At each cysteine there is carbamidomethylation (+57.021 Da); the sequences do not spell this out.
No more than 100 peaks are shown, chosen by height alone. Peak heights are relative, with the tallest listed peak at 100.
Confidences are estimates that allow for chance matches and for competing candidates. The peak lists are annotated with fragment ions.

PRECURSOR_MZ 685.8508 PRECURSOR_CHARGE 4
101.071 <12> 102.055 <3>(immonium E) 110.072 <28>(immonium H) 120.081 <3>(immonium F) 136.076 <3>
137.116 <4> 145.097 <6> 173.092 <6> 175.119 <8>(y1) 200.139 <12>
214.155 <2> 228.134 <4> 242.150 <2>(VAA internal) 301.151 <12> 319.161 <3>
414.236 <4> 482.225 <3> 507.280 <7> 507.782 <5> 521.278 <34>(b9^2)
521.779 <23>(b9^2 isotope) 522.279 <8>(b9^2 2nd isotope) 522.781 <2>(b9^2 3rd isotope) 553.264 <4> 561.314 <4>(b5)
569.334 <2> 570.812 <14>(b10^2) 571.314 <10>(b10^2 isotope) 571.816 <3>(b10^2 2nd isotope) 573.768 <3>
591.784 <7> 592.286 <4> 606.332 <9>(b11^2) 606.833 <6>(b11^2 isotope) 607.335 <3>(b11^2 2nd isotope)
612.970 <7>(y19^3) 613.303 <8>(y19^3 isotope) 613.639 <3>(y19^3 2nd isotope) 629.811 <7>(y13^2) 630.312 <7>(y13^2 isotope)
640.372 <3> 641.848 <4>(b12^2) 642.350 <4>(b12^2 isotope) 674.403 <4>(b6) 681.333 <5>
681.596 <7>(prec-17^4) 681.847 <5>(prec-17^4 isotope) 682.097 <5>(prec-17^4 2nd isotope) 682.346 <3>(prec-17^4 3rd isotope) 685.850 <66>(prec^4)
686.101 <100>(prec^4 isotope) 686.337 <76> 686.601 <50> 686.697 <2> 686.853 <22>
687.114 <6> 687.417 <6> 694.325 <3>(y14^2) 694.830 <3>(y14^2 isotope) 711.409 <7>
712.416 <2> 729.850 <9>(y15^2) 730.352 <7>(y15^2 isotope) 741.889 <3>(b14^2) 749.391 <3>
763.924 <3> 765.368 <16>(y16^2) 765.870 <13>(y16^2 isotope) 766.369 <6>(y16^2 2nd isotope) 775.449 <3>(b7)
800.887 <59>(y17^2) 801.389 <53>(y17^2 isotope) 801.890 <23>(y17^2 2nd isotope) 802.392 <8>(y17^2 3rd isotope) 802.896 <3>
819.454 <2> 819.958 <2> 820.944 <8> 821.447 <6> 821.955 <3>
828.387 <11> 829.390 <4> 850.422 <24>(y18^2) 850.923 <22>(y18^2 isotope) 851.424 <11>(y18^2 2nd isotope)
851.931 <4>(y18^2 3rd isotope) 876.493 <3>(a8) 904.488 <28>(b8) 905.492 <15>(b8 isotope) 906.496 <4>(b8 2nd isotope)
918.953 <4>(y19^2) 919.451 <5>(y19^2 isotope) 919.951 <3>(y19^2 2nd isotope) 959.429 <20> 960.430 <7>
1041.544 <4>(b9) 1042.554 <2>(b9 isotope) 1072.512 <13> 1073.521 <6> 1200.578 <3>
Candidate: RFGTVLTEHVAAAELGARGEEAAGGDR
Estimated probability: 0.99
PTMs: none
Bond coverage: 11 of 26
Observed mass: 2739.374 Da

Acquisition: The sample comes from Homo sapiens. The sample: extract: whole proteome; method: triplex SILAC (light/medium/heavy), basic reversed-phase fractionation, Q Exactive; silac mix: light DMSO, medium lenalidomide 1 uM, heavy lenalidomide 10 uM; fraction: 06. The digestion used trypsin. Fragmentation used: HCD.